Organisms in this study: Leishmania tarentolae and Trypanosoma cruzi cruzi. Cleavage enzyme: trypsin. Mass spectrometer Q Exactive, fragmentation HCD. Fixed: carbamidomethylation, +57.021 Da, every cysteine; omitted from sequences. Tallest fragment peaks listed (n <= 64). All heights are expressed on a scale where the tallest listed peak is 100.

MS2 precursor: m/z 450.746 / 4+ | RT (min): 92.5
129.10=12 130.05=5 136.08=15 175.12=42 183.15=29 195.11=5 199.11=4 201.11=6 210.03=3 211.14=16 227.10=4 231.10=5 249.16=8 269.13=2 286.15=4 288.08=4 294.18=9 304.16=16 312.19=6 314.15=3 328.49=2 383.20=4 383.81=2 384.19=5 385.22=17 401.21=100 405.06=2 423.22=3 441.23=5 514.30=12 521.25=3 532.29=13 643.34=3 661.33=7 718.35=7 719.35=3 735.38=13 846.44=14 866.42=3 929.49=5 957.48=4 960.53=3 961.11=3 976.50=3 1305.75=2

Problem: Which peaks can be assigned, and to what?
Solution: 175.12 = y1 | 183.15 = PL-28 internal | 199.11 = PE-28 internal | 201.11 = y3(2+) | 211.14 = PL internal | 227.10 = PE internal | 231.10 = TE internal | 286.15 = y2-18 | 294.18 = PLT-18 internal | 304.16 = y2 | 312.19 = PLT internal | 383.20 = y3-18 | 384.19 = y3-17 | 385.22 = b3 | 401.21 = y3 | 441.23 = PLTE internal | 514.30 = y4 | 532.29 = b4 | 643.34 = y5 | 661.33 = b5 | 718.35 = b6 | 846.44 = b7

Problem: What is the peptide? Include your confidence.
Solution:
#1 RLDFEGKPLTELPER, confident, 99%

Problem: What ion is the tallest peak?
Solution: The ion y3 gives the peak at m/z 401.21; it corresponds to the last 3 residues (PER), charge 1+.

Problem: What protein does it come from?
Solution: Uncharacterized protein (LtaPh_3662100, A0A640KXH3, Leishmania tarentolae), residues 146 to 160.

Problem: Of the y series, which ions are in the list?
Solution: y1, y2, y3, y4 and y5.

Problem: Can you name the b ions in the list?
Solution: b3, b4, b5, b6 and b7.